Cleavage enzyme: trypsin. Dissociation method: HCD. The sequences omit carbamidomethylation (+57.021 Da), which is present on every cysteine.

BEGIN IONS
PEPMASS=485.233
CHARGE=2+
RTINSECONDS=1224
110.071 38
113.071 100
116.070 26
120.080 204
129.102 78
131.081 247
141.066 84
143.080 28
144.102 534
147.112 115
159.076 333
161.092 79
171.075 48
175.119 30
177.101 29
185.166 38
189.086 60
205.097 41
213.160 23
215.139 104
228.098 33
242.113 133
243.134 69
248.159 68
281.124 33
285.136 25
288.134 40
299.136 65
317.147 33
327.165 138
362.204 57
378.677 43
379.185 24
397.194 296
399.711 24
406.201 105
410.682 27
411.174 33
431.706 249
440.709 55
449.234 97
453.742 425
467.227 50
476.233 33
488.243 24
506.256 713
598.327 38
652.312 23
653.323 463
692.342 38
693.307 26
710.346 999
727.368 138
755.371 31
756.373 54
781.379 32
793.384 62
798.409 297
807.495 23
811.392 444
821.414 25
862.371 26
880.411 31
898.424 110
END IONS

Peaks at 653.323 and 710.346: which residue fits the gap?
Between the peaks lies a gap of 57.023, matching glycine (G), for which the residue mass is 57.021.

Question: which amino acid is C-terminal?
It is lysine (K).

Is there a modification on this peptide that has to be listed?
The answer is no.

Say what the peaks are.
147.112 -> y1 +K, 248.159 -> y2 +T, 362.204 -> y3 +N, 449.234 -> y4 +S, 506.256 -> y5 +G, 653.323 -> y6 +F, 327.165 -> y6^2+, 710.346 -> y7 +G, 811.392 -> y8 +T, 406.201 -> y8^2+, 898.424 -> y9 +S, 159.076 -> b2 +AS, 317.147 -> b4 +TG, 129.102 -> y1-18, 488.243 -> y5-18, 793.384 -> y8-18, 397.194 -> y8-18^2+, 880.411 -> y9-18, 440.709 -> y9-18^2+, 141.066 -> b2-18, 242.113 -> b3-18, 299.136 -> b4-18, 131.081 -> a2, 476.233 -> precursor-18^2+, 161.092 -> internal ST-28, 171.075 -> internal ST-18, 177.101 -> internal GF-28, 189.086 -> internal ST, 205.097 -> internal GF, 120.080 -> F immonium

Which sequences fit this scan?
ASTGFGSNTK (secure)

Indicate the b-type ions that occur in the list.
b2 and b4.

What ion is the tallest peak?
The signal at m/z 710.346 is annotated y7: the last 7 residues (GFGSNTK), charge 1+.

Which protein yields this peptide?
Claudin-18 (CLDN18, P56856), residues 227 to 236.